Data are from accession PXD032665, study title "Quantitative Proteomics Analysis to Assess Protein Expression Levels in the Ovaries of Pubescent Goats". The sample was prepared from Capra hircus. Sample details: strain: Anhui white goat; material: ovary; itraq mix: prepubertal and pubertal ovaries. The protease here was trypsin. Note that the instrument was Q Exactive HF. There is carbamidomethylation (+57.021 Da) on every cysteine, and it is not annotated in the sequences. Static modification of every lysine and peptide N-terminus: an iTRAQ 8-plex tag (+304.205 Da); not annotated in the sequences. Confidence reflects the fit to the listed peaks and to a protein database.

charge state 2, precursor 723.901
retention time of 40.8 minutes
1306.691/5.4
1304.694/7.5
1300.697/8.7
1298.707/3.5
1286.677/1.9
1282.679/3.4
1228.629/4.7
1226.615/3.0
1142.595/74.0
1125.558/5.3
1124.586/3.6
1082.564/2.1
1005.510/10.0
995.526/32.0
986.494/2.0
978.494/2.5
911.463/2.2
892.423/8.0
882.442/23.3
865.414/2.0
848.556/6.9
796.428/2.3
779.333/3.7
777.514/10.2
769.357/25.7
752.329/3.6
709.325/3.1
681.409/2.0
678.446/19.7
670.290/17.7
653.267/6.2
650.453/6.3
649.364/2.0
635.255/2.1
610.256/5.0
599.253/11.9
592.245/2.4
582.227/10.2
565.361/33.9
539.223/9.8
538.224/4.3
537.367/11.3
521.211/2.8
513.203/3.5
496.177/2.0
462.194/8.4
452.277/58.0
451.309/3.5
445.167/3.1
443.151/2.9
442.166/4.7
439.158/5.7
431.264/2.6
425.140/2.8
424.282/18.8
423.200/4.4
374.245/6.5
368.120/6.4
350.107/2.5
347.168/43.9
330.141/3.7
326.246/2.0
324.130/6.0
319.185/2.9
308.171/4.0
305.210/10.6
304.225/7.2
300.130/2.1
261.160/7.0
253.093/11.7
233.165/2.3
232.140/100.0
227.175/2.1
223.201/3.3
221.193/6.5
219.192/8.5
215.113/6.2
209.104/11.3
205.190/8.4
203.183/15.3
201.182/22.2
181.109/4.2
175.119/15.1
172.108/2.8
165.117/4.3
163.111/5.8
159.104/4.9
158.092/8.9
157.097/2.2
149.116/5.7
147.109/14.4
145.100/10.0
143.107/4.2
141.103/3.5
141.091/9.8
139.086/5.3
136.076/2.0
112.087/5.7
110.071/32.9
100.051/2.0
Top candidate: FLIVAHDDGR 0.99
PTMs: only the fixed ones
Elemental formula: C58[13C]7H103N18[15N]O18
Matched intensity: 61%
Bonds covered: 9 of 9
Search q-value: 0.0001
Order not fixed by the main ion series: none
Annotated peaks: [(110.071, "imm. H"), (112.087, "imm. R-NH3"), (158.092, "y1-NH3"), (175.119, "y1"), (181.109, "int(AH-CO)"), (209.104, "int(AH)"), (215.113, "y2-NH3"), (227.175, "int(LI)"), (232.140, "y2"), (253.093, "int(HD)"), (300.130, "y5++"), (308.171, "int(VAH)"), (324.130, "int(AHD)"), (326.246, "int(LIV)"), (330.141, "y3-NH3"), (347.168, "y3"), (368.120, "int(HDD)"), (423.200, "int(VAHD)"), (424.282, "a1"), (425.140, "int(HDDG)"), (439.158, "int(AHDD)"), (445.167, "y4-NH3"), (452.277, "b1"), (462.194, "y4"), (537.367, "a2"), (565.361, "b2"), (582.227, "y5-NH3"), (599.253, "y5"), (650.453, "a3"), (653.267, "y6-NH3"), (670.290, "y6"), (678.446, "b3"), (752.329, "y7-NH3"), (769.357, "y7"), (777.514, "b4"), (848.556, "b5"), (865.414, "y8-NH3"), (882.442, "y8"), (978.494, "y9-NH3"), (995.526, "y9")]